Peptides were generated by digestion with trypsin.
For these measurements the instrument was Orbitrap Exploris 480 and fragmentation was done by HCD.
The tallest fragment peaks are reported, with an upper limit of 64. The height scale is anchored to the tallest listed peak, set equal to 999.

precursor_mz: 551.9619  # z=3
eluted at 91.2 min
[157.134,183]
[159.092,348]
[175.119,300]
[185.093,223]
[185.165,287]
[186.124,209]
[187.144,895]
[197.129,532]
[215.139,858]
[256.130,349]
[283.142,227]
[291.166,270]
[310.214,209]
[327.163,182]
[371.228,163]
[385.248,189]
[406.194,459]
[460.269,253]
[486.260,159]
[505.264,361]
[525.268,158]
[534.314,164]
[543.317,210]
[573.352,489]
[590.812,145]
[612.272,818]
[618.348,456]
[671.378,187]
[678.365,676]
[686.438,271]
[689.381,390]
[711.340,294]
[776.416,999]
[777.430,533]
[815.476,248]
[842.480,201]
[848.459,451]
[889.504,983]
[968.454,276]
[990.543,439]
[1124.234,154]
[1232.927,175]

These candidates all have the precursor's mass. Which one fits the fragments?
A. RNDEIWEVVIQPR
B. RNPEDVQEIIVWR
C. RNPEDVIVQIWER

B, namely RNPEDVQEIIVWR. Ion types: b and y; matched: 1 for A, 8 for B and 3 for C.

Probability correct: 99%
Fragment annotation:
159.092,immonium W
175.119,y1
460.269,y3
573.352,y4
612.272,b5
686.438,y5
711.340,b6
815.476,y6
968.454,b8